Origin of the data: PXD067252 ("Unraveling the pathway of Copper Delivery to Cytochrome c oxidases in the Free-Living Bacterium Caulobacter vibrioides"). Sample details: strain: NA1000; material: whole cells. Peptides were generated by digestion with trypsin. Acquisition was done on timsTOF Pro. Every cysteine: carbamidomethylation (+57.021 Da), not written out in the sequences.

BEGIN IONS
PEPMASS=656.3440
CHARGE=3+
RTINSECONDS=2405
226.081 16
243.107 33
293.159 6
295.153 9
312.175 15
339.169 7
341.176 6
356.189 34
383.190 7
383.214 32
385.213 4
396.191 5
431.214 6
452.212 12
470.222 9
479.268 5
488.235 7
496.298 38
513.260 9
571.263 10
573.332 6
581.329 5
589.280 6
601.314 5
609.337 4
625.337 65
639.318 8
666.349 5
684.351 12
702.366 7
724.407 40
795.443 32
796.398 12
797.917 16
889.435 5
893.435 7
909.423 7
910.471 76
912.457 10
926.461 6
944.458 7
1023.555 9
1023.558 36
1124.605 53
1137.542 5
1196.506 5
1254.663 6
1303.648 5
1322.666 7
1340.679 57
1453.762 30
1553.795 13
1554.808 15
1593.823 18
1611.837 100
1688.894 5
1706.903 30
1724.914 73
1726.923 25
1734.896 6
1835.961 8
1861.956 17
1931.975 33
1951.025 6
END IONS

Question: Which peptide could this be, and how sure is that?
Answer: NQIGTLSETIDAVELAHR (prob. 0.99)

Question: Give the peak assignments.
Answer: 226.081 [b2-NH3]; 243.107 [b2]; 295.153 [y2-NH3]; 312.175 [y2]; 339.169 [b3-NH3]; 356.189 [b3]; 383.214 [y3]; 396.191 [b4-NH3]; 431.214 [TLSE internal]; 479.268 [y4-NH3]; 496.298 [y4]; 609.337 [b6-H2O]; 625.337 [y5]; 724.407 [y6]; 795.443 [y7]; 893.435 [y8-NH3]; 910.471 [y8]; 926.461 [b9-H2O]; 944.458 [b9]; 1023.558 [y9]; 1124.605 [y10]; 1322.666 [y12-H2O]; 1340.679 [y12]; 1453.762 [y13]; 1554.808 [y14]; 1593.823 [y15-H2O]; 1611.837 [y15]; 1706.903 [y16-H2O]; 1724.914 [y16]; 1835.961 [y17-NH3]